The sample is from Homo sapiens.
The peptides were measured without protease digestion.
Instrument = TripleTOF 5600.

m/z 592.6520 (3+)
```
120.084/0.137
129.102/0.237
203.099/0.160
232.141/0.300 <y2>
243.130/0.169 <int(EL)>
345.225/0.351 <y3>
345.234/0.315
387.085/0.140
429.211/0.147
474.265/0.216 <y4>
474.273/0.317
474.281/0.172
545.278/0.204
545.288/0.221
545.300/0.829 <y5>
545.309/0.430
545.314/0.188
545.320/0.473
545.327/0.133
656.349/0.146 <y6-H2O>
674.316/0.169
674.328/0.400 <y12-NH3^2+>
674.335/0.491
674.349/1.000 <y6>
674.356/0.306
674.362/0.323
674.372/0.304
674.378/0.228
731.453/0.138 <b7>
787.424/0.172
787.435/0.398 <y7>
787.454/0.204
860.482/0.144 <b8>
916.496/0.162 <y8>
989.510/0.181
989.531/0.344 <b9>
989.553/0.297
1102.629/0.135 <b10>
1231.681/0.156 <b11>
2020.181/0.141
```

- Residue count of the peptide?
  Number of residues: 16.

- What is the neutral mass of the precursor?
  Computed: 1774.934 Da. Method: (m/z − 1.00728) × 3.

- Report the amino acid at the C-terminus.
  Arginine (R)

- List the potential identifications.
  1) IGKIFTAEELEAEIGR (secure)

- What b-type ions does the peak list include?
  b7, b8, b9, b10 and b11.